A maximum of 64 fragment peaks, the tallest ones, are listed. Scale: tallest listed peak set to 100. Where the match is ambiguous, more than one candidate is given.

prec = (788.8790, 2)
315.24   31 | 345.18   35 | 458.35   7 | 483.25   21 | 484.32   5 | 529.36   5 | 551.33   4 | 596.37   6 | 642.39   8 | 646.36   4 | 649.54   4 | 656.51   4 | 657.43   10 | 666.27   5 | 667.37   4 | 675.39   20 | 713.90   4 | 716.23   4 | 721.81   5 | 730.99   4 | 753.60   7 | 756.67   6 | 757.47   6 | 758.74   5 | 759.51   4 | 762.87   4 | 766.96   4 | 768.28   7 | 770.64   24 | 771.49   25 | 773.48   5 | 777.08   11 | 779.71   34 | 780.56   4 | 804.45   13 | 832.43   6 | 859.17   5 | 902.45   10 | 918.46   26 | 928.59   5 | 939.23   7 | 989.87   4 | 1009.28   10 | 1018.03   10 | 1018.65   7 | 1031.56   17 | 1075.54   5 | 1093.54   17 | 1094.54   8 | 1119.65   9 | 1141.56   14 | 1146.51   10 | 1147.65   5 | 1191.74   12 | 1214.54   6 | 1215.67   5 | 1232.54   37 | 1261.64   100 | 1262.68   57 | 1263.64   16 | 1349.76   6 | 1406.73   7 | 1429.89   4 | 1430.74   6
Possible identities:
1. [Carbamidomethyl]-LGGTC[Carbamidomethyl]LNEGC[Carbamidomethyl]IPTK - 85%
Modifications: carbamidomethylation on the N-terminus, carbamidomethylation on C5 and carbamidomethylation on C10 | Elemental formula: C64H109N19O23S2 | Theoretical neutral mass: 1575.7385 Da | Mass error: +3.1 ppm | Matched intensity: 34% | Bond coverage: 10 of 13 | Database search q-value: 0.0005 | Protein: Dihydrolipoyl dehydrogenase (acoL, O34324) | Taxon: Bacillus subtilis | Precursor neutral mass: 1575.743 Da | Order not fixed by the main ion series: G3-T4, G9-C10, P12-T13
Annotation:
315.24   31 = unassigned | 345.18   35 = y3 | 458.35   7 = y4 | 483.25   21 = unassigned | 484.32   5 = unassigned | 529.36   5 = unassigned | 551.33   4 = unassigned | 596.37   6 = y10²⁺ | 642.39   8 = unassigned | 646.36   4 = unassigned | 649.54   4 = unassigned | 656.51   4 = unassigned | 657.43   10 = y6-H2O | 666.27   5 = unassigned | 667.37   4 = unassigned | 675.39   20 = y6 | 713.90   4 = unassigned | 716.23   4 = unassigned | 721.81   5 = unassigned | 730.99   4 = unassigned | 753.60   7 = unassigned | 756.67   6 = unassigned | 757.47   6 = unassigned | 758.74   5 = unassigned | 759.51   4 = unassigned | 762.87   4 = unassigned | 766.96   4 = unassigned | 768.28   7 = unassigned | 770.64   24 = unassigned | 771.49   25 = unassigned | 773.48   5 = b7 | 777.08   11 = unassigned | 779.71   34 = parent-H2O²⁺ | 780.56   4 = unassigned | 804.45   13 = y7 | 832.43   6 = unassigned | 859.17   5 = unassigned | 902.45   10 = b8 | 918.46   26 = y8 | 928.59   5 = unassigned | 939.23   7 = unassigned | 989.87   4 = unassigned | 1009.28   10 = unassigned | 1018.03   10 = unassigned | 1018.65   7 = unassigned | 1031.56   17 = y9 | 1075.54   5 = unassigned | 1093.54   17 = unassigned | 1094.54   8 = unassigned | 1119.65   9 = b10 | 1141.56   14 = unassigned | 1146.51   10 = unassigned | 1147.65   5 = unassigned | 1191.74   12 = y10 | 1214.54   6 = b11-H2O | 1215.67   5 = unassigned | 1232.54   37 = b11 | 1261.64   100 = unassigned | 1262.68   57 = unassigned | 1263.64   16 = unassigned | 1349.76   6 = y12 | 1406.73   7 = y13 | 1429.89   4 = unassigned | 1430.74   6 = b13

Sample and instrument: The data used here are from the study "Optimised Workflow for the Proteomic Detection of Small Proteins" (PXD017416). The sample originates from Bacillus subtilis subsp. subtilis str. 168. Sample conditions: strain: 168 trp+; material: cells; extract: trypsin digest; method: LTQ Orbitrap Elite, CID. Proteins were proteolysed with trypsin. Fragmentation mode: CID. Fragment masses are of low resolution, good to about 0.5 m/z.